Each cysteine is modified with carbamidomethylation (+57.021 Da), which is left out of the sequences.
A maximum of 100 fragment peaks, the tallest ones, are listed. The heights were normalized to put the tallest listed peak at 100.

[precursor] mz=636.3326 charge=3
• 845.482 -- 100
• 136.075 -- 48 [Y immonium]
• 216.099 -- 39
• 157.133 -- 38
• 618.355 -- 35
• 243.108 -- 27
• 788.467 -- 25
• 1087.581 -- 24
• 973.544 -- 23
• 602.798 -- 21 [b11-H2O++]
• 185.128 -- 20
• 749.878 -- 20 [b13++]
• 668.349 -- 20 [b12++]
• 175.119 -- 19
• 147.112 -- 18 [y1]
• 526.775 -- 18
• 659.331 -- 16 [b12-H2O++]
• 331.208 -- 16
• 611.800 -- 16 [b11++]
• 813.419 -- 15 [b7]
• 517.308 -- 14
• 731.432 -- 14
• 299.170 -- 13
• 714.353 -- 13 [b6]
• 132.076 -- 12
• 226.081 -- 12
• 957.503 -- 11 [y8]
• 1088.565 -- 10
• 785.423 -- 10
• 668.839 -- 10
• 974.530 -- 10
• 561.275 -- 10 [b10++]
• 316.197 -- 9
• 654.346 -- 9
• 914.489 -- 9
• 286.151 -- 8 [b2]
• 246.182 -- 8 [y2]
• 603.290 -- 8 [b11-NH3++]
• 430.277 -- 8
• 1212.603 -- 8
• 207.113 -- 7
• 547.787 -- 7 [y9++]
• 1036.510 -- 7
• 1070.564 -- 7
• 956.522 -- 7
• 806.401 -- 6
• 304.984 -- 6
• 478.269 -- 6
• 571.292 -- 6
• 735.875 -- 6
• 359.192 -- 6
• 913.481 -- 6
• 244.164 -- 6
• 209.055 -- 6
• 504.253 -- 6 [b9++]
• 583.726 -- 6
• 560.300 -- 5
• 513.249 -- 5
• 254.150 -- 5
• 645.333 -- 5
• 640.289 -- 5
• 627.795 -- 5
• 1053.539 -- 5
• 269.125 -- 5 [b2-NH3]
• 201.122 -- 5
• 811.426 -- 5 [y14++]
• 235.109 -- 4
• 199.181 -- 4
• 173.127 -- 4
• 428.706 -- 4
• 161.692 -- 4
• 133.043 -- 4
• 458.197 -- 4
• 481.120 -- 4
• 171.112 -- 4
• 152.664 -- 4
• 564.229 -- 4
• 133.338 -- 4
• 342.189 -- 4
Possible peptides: {"ERPPYAVHGNTLYYVK": 0.99}
PTMs: none
Theoretical neutral mass: 1905.9737 Da
Bonds covered: 11 of 15
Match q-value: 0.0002
Order taken from the database: E1-R2, P3-A6
Probable second peptide in the scan: AINQGGLTSVGVR, charge 2, m/z 636.36; its peaks: 175.119 [y1], 185.128 [b2], 299.170 [b3], 331.208 [y3], 430.277 [y4], 517.308 [y5], 618.355 [y6], 788.467 [y8], 845.482 [y9], 973.544 [y10], 1087.581 [y11]

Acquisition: Protease: trypsin. Run on Q Exactive HF-X, fragmented with HCD.